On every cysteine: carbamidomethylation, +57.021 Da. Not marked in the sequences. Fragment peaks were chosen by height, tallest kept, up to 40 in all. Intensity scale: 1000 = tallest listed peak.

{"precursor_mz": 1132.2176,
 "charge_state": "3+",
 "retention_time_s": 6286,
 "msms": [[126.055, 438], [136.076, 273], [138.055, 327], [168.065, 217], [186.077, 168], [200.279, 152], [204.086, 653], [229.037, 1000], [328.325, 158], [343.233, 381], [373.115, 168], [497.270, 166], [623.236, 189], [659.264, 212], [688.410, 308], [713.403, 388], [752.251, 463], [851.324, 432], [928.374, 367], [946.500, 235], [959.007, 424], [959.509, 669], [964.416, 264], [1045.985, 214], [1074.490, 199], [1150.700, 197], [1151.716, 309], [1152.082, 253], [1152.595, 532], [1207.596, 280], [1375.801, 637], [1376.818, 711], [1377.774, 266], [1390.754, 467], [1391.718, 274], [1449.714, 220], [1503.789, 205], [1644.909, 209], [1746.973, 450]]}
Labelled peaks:
1375.801	y13
752.251	b6
851.324	b7
713.403	y6
343.233	y3
688.410	y13(2+)
1207.596	y23-NH3(2+)
136.076	imm Y
964.416	b8
1152.082	y22(2+)
659.264	int. PSDIMD
1644.909	y16
1150.700	y10
373.115	b3
Putative peptide: DPCSYEVLQPSDIMDGPDPGAPVKLPCLPVK, 90%
Modifications: only the fixed ones
Formula: C149H236N36O48S3
Share of listed intensity explained: 33%
Bonds covered: 10 of 30
Protein match: Phosphatase and actin regulator 1 (PHACTR1, Q9C0D0)
Residues: 205-235
Neutral mass: 3393.631 Da

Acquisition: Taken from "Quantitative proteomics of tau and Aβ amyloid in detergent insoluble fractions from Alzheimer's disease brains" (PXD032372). Material from Homo sapiens was analysed. The sample: material: frontal cortex; clinical group: Alzheimer's disease. Proteolysis: trypsin. The instrument was Orbitrap Eclipse, and the fragmentation method was HCD.